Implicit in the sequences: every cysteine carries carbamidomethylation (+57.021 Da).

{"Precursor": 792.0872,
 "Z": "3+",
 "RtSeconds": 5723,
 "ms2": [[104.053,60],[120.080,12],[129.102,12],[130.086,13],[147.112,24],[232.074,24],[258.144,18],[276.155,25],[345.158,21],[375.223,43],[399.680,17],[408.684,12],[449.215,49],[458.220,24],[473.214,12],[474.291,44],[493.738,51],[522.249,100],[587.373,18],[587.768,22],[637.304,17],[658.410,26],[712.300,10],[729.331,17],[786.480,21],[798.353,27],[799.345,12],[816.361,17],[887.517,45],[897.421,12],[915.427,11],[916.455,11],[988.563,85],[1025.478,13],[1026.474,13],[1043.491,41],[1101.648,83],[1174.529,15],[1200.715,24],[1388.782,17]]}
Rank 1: CALQNAASVAGMVLTTQAIVVEK
Probability: 99%
Monoisotopic mass: 2373.2396 Da
Precursor mass error: +0.1 ppm
Explained intensity: 69%
Backbone bonds with an ion: 18 of 22
Protein: RuBisCO large subunit-binding protein subunit alpha, chloroplastic (AXG93_509s1240, A0A176WBB0)
Taxon: Marchantia polymorpha
Residues the ladder does not order: C1-A2, N5-A7, T16-Q17
Assignments:
| m/z | ion |
|---|---|
| 104.053 | imm. M |
| 129.102 | y1-18 |
| 130.086 | y1-17 |
| 147.112 | y1 |
| 232.074 | b2 |
| 258.144 | y2-18 |
| 276.155 | y2 |
| 345.158 | b3 |
| 375.223 | y3 |
| 473.214 | b4 |
| 474.291 | y4 |
| 587.373 | y5 |
| 658.410 | y6 |
| 712.300 | b7-17 |
| 729.331 | b7 |
| 798.353 | b8-18 |
| 816.361 | b8 |
| 887.517 | y8 |
| 897.421 | b9-18 |
| 915.427 | b9 |
| 988.563 | y9 |
| 1025.478 | b11-18 |
| 1026.474 | b11-18+i |
| 1043.491 | b11 |
| 1101.648 | y10 |
| 1174.529 | b12 |
| 1200.715 | y11 |
| 1388.782 | y13 |

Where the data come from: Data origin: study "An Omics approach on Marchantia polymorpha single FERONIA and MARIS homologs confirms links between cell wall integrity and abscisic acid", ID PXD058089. Sample organism: Marchantia polymorpha. The sample: run type: fraction series; material: thallus with rhizoids; pooled conditions: Tak-1, Tak-2, Mpfer-1, Mpmri-1; extract: strong cation exchange fractionation; fraction: SCX fraction 8. The peptides come from proteins digested with trypsin. Instrument used: Q Exactive Plus. Fragmentation used: HCD.